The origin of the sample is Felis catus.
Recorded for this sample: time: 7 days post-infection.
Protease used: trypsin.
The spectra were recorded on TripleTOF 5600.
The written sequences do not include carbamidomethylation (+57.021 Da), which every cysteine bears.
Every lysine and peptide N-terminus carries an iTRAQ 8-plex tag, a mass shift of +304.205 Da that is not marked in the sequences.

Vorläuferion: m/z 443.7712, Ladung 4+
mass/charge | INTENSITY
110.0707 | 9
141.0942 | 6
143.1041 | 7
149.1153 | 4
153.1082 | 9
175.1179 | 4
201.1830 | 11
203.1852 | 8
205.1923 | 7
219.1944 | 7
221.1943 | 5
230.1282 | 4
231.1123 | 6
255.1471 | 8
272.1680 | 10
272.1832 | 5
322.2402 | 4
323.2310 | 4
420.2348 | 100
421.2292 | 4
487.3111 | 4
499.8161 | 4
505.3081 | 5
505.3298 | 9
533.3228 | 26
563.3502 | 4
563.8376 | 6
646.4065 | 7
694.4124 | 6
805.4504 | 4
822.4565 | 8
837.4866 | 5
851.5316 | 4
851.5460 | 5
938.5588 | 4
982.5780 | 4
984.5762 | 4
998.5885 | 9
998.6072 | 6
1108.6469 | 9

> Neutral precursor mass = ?
Using (m/z − 1.00728) × 4, the mass is 1771.056 Da.

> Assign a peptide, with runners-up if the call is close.
DLLQFFKPR - 0.99

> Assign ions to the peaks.
y1 +R: 175.12
y2 +P: 272.17
y4 +FK: 851.55
y5 +F: 998.61
y5^2: 499.82
y6^2 +Q: 563.84
b1 +D: 420.23
b2 +L: 533.32
b3 +L: 646.41
y2-NH3: 255.15
a2: 505.33

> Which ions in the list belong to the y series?
y1, y2, y4, y5 and y6.

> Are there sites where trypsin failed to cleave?
Missed sites: 0.